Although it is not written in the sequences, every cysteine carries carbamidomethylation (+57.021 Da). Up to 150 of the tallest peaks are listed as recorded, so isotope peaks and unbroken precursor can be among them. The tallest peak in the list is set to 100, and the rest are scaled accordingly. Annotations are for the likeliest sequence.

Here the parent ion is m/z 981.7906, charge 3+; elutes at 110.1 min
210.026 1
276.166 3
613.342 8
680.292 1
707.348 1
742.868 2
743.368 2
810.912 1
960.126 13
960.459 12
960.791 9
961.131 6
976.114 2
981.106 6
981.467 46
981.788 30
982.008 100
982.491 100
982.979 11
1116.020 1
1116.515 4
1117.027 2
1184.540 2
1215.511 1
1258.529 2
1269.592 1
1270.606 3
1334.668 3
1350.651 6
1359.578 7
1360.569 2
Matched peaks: [(276.166, "y2"), (1258.529, "y10"), (1359.578, "y11"), (680.292, "y11²⁺"), (1116.020, "y19²⁺"), (1184.540, "y20²⁺"), (707.348, "b12²⁺"), (742.868, "b13²⁺"), (1269.592, "b22²⁺"), (960.126, "parent-CH4SO³⁺"), (743.368, "b13²⁺ M+1"), (960.459, "parent-CH4SO³⁺ M+1"), (960.791, "parent-CH4SO³⁺ M+2"), (961.131, "parent-CH4SO³⁺ M+3"), (1116.515, "y19²⁺ M+1")]
Peptide call: M[Oxidation]KEGIHPNYEVVAVTCSCGNKFETR selected as M+1 (high)
Matched intensity: 17%; Cleavages seen: 8 of 24; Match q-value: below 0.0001; Neutral mass: 2942.350 Da (M+1 peak); Stretches of unproven order: M1-I5, P7-V12, C16-F22, T24-R25

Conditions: Derived from Pseudomonas putida KT2440. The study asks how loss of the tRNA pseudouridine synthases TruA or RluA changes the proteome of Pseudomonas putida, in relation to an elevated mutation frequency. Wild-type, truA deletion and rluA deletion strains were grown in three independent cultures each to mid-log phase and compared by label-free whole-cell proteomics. Recorded for this sample: strain: PaW85 (KT2440 isogenic); material: whole cells; genotype: truA deletion; medium: M9 glucose + casamino acids; time: mid-log phase. Enzyme used for proteolysis: trypsin. Data acquired on LTQ Orbitrap XL.